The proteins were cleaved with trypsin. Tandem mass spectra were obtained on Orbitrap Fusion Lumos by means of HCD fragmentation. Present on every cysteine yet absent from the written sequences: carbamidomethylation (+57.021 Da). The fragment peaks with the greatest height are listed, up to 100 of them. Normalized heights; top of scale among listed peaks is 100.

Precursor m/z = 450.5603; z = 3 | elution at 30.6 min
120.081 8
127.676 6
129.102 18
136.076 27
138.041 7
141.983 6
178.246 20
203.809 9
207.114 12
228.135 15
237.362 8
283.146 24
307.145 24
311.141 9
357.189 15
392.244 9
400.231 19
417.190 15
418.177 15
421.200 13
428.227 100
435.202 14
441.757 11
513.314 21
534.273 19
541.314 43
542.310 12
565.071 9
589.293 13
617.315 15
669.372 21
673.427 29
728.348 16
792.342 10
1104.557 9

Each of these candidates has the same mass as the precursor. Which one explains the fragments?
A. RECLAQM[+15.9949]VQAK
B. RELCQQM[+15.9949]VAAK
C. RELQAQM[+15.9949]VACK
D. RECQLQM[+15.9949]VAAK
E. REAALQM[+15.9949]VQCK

Answer: E
b and y ion matches: 0 for A, 0 for B, 1 for C, 0 for D and 7 for E.

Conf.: secure
Matched peaks: y1-H2O at 129.102 | VQ internal at 228.135 | y2 at 307.145 | b3 at 357.189 | a4 at 400.231 | y3-H2O at 417.190 | y3-NH3 at 418.177 | b4 at 428.227 | y3 at 435.202 | a5 at 513.314 | y4 at 534.273 | b5 at 541.314 | y5-CH4SO at 617.315 | b6 at 669.372 | y6-NH3 at 792.342